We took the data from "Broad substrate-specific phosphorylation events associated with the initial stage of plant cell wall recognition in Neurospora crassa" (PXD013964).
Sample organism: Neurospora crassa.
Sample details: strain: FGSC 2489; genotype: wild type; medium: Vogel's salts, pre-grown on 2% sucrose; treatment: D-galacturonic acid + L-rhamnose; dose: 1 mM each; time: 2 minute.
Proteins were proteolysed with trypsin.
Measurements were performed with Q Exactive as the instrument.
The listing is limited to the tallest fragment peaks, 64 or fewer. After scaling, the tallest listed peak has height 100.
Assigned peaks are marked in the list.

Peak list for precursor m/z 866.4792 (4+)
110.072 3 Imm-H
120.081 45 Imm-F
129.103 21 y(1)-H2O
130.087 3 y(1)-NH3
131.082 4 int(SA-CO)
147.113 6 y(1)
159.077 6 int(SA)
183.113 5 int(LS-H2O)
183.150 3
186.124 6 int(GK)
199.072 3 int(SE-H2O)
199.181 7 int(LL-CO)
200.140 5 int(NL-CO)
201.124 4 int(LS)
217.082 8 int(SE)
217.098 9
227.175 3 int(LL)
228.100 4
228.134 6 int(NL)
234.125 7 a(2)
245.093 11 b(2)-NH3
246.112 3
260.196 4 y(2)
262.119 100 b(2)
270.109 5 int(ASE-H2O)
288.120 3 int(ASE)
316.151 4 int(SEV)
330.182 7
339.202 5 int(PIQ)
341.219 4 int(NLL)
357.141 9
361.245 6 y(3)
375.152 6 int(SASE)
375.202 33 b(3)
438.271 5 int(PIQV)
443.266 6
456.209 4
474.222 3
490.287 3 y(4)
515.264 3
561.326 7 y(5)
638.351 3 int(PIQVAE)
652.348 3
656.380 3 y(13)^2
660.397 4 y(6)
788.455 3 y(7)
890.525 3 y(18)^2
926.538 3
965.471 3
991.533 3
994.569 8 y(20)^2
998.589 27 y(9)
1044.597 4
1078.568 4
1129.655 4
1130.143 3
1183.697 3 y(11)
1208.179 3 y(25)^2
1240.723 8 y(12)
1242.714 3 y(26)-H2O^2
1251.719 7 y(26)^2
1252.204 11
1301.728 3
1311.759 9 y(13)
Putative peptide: FNLLSASEVSGTGLVHAGANLLAGGKPIQVAETLK (very high)
Chemical formula: C154H256N42O48 | Precursor error: -0.2 ppm | Bond coverage: 17 of 34 | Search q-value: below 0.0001 | Neutral mass: 3461.888 Da | Order taken from the database: F1-N2, L4-V9, G11-V15, H16-A17, G18-L22, G25-K26, P27-I28